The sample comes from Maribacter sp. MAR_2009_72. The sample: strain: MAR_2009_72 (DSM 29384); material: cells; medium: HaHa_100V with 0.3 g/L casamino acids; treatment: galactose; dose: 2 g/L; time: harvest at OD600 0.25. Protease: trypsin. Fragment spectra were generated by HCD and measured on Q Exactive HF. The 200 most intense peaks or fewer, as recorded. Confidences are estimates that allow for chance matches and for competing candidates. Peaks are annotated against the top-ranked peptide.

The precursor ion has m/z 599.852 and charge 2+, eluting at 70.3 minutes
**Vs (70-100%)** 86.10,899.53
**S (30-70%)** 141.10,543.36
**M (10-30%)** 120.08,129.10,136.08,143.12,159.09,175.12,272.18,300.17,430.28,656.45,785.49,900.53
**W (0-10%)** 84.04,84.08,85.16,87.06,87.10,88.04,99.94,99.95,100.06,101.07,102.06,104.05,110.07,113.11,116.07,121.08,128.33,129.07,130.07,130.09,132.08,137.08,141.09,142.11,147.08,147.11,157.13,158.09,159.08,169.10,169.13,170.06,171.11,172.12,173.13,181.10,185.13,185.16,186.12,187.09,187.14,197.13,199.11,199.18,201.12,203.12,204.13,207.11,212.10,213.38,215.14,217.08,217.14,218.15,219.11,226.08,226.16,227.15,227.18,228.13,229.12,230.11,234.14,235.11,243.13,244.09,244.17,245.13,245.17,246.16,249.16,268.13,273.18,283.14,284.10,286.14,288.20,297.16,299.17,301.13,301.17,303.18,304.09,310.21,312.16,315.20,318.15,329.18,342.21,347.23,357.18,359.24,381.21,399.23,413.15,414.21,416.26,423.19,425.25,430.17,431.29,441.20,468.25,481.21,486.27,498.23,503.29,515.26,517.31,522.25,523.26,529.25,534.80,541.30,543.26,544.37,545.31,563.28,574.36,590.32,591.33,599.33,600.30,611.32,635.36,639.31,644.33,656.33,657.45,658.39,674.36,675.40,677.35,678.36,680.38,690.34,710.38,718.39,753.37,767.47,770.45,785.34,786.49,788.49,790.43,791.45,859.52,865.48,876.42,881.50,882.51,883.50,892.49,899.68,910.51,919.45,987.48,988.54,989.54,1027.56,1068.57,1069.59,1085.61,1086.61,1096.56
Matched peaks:
* 84.04 = Imm-E-H2O
* 86.10 = Imm-L/I
* 87.06 = Imm-N
* 87.10 = Imm-L/I 13C
* 102.06 = Imm-E
* 157.13 = internal-LA-CO
* 158.09 = y1-NH3
* 159.09 = Imm-W
* 175.12 = y1
* 185.13 = internal-LA
* 199.18 = internal-IL-CO
* 215.14 = internal-EI-CO
* 227.18 = internal-IL
* 243.13 = internal-EI
* 246.16 = y2
* 272.18 = a2
* 273.18 = a2 13C
* 300.17 = b2
* 301.13 = internal-WN
* 301.17 = b2 13C
* 357.18 = internal-NEI
* 359.24 = y3
* 414.21 = b3
* 430.17 = internal-WNE
* 430.28 = y4
* 431.29 = y4 13C
* 515.26 = a4
* 543.26 = b4
* 543.36 = y5
* 544.37 = y5 13C
* 639.31 = b5-NH3
* 656.45 = y6
* 657.45 = y6 13C
* 767.47 = y7-H2O
* 785.49 = y7
* 786.49 = y7 13C
* 882.51 = y8-NH3
* 883.50 = y8-NH3 13C
* 899.53 = y8
* 900.53 = y8 13C
* 1085.61 = y9
* 1086.61 = y9 13C
Possible sequences:
1. IWNEILALAR (99%)
Modified residues: none | Intensity explained: 55% | Cleavages seen: 9 of 9 | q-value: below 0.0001 | Observed mass: 1197.689 Da | Residues whose order the peaks leave open: none